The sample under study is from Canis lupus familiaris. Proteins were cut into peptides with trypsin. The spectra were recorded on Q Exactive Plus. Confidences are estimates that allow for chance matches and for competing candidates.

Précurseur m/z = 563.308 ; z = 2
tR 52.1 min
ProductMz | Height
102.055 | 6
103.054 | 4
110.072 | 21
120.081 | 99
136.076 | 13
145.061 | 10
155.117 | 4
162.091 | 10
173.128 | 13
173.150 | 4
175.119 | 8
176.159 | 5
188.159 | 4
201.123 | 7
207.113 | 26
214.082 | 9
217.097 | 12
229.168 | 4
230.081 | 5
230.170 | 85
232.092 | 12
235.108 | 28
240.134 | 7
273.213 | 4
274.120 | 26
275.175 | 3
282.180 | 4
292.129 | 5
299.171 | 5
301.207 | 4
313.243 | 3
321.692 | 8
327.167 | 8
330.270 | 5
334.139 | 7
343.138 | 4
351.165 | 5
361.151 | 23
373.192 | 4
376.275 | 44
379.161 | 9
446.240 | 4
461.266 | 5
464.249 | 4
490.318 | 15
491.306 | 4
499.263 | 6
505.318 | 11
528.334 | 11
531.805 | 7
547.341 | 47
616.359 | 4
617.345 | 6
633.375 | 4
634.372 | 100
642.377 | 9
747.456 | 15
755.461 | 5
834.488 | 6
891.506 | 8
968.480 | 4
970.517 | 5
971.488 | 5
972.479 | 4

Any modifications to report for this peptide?
Yes, modified as follows: a TMT 6/10/11-plex tag on K9.

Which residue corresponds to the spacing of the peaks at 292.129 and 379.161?
Gap of 87.032 observed, consistent with residue mass 87.032 for serine (S).

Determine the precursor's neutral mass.
From (m/z − 1.00728) × 2 we get 1124.601 Da.

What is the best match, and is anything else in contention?
FSGSISGNK[+229.1629] - 0.99

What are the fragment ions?
120.081 = immonium F, 145.061 = internal-SG, 173.128 = internal-SI-CO, 201.123 = internal-SI, 207.113 = a2+, 214.082 = internal-SGS-H2O, 217.097 = b2-H2O+, 230.170 = tag ion, 232.092 = internal-SGS, 235.108 = b2+, 274.120 = b3-H2O+, 292.129 = b3+, 351.165 = a4+, 361.151 = b4-H2O+, 376.275 = y1+, 379.161 = b4+, 490.318 = y2+, 547.341 = y3+, 616.359 = y4-H2O+, 617.345 = y4-NH3+, 634.372 = y4+, 747.456 = y5+, 834.488 = y6+, 891.506 = y7+